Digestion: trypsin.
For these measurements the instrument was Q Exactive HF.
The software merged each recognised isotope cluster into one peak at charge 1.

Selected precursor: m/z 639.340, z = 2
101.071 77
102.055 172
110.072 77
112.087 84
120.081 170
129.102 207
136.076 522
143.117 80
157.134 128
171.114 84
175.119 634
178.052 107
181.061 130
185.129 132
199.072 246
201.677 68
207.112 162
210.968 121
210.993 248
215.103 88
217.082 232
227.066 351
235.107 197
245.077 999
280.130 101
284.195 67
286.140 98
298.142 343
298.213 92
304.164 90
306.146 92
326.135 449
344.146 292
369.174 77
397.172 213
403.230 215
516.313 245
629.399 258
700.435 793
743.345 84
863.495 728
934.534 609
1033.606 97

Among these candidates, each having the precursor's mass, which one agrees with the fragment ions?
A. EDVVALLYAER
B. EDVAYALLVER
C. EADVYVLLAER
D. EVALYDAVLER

B, i.e. EDVAYALLVER. b and y ion matches: 6 for A, 11 for B, 4 for C and 3 for D.

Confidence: high, 99%
Peak assignments: a1 (102.055) | immonium R-NH3 (112.087) | immonium Y (136.076) | internal-VA-CO (143.117) | internal-AL-CO (157.134) | internal-VA (171.114) | y1 (175.119) | internal-AL (185.129) | internal-AY-CO (207.112) | internal-DV (215.103) | a2 (217.082) | b2-H2O (227.066) | internal-AY (235.107) | b2 (245.077) | internal-DVA (286.140) | internal-ALL (298.213) | y2 (304.164) | internal-AYA (306.146) | b3-H2O (326.135) | b3 (344.146) | b4-H2O (397.172) | y3 (403.230) | y4 (516.313) | y5 (629.399) | y6 (700.435) | y7 (863.495) | y8 (934.534) | y9 (1033.606)